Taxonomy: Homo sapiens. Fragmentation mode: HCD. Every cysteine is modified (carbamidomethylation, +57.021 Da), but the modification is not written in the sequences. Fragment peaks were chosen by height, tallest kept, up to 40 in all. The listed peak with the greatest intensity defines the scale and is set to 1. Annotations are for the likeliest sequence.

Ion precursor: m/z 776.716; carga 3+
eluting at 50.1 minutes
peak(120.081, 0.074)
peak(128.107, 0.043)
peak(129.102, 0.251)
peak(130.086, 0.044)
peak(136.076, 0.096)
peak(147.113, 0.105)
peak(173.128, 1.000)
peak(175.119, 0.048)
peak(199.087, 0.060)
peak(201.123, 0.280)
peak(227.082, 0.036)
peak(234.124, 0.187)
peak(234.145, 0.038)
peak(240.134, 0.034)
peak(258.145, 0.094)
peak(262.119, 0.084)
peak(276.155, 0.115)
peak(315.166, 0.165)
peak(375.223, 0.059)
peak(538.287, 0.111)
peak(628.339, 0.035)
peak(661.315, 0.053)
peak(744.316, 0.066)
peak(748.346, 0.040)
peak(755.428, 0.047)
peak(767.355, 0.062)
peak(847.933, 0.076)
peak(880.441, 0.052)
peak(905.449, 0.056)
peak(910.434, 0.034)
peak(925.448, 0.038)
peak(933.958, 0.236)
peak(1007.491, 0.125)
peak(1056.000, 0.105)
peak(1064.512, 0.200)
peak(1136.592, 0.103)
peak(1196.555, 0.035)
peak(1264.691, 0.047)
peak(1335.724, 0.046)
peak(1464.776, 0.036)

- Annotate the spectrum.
  147.11 y1 | 276.16 y2 | 375.22 y3 | 538.29 y4 | 767.36 y6 | 880.44 y7 | 1136.59 y9 | 1264.69 y10 | 1335.72 y11 | 1464.78 y12 | 847.93 y14²⁺ | 905.45 y15²⁺ | 933.96 y16²⁺ | 1007.49 y17²⁺ | 1064.51 y18²⁺ | 201.12 b2 | 315.17 b3 | 129.10 y1-H2O | 130.09 y1-NH3 | 258.15 y2-H2O | 925.45 y16-NH3²⁺ | 1056.00 y18-NH3²⁺ | 173.13 a2 | 234.12 int NF-CO | 262.12 int NF | 120.08 imm. F | 136.08 imm. Y

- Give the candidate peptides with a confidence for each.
  TVNFGDTEEAKKQINDYVEK
Est. probability: 99%
Alternatives: n/a

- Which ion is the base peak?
  It is a2 at m/z 173.128: the first 2 residues (TV), charge 1+, minus CO.

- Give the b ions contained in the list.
  b2 and b3.